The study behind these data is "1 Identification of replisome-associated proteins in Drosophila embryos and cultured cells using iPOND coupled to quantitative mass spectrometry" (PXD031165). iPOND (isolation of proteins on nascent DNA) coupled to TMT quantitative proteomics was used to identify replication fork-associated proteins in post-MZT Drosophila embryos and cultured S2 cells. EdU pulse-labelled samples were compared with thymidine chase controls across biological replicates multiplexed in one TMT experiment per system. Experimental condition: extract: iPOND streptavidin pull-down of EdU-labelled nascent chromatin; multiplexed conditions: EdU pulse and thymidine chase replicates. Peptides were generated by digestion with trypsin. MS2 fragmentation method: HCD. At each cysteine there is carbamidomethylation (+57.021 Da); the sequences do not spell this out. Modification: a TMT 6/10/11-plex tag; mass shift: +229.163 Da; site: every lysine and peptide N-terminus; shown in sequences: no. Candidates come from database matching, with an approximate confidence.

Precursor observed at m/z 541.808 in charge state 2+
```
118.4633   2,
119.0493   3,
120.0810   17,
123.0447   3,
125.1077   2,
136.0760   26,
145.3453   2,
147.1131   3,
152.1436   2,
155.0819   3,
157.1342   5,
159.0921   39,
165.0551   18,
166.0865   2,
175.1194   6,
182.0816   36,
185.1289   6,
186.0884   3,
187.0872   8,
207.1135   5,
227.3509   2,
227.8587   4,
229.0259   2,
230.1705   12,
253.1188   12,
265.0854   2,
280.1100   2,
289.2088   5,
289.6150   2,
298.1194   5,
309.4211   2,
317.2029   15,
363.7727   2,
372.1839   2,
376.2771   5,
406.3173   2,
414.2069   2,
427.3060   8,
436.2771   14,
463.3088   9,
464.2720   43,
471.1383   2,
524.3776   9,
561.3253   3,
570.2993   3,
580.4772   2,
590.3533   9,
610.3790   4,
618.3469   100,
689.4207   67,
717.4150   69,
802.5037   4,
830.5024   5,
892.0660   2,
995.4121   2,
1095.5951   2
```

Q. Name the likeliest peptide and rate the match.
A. SFPGVLAY - high

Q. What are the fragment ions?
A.
m/z 120.0810: F immonium
m/z 136.0760: Y immonium
m/z 155.0819: int(PG)
m/z 157.1342: int(LA-CO)
m/z 182.0816: y1
m/z 185.1289: int(LA)
m/z 230.1705: tag ion
m/z 253.1188: y2
m/z 289.2088: a1
m/z 317.2029: b1
m/z 436.2771: a2
m/z 464.2720: b2
m/z 561.3253: b3
m/z 590.3533: a4
m/z 618.3469: b4
m/z 689.4207: a5
m/z 717.4150: b5
m/z 802.5037: a6
m/z 830.5024: b6

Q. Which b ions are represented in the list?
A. b1, b2, b3, b4, b5 and b6.

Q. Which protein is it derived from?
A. RH24570p (CG2907, Q8IGG7), residues 160 to 167 (shared; other genes: 2).

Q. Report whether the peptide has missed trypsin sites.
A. No missed sites.